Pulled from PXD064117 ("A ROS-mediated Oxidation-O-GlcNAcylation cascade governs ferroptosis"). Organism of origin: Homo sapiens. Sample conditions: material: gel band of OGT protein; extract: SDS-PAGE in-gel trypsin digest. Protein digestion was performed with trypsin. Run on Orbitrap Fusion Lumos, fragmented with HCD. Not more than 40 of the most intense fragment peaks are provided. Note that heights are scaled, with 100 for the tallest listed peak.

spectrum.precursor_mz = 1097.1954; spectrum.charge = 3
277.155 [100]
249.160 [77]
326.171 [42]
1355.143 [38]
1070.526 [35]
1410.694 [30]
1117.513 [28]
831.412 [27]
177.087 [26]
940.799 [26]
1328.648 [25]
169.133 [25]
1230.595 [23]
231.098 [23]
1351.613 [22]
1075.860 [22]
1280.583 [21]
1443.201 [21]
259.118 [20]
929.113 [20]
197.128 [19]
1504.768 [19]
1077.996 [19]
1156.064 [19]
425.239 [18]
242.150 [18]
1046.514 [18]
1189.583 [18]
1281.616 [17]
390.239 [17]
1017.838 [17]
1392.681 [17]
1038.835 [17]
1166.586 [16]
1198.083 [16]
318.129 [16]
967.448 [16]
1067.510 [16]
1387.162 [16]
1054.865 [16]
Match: LYLQM[Oxidation]WEHYAAGNKPDHM[Oxidation]IKPVEVTESA, good
Elemental formula: C147H221N37O45S2
Monoisotopic mass: 3288.5584 Da
Mass error: +1.8 ppm
Matched intensity: 45%
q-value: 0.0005
Species: Homo sapiens
Neutral mass: 3288.564 Da
Order not fixed by the main ion series: L1-Y2, Q4-H8, A11-D16, H17-K20, P21-E26, S27-A28
Marked peaks: 177.087 y(2); 249.160 a(2); 277.155 b(2); 318.129 TES internal; 326.171 PVE internal; 390.239 b(3); 425.239 PVEV internal; 831.412 y(8); 967.448 b(16)^2; 1075.860 prec-64^3; 1117.513 b(8); 1280.583 b(9); 1351.613 b(10); 1504.768 y(14)-64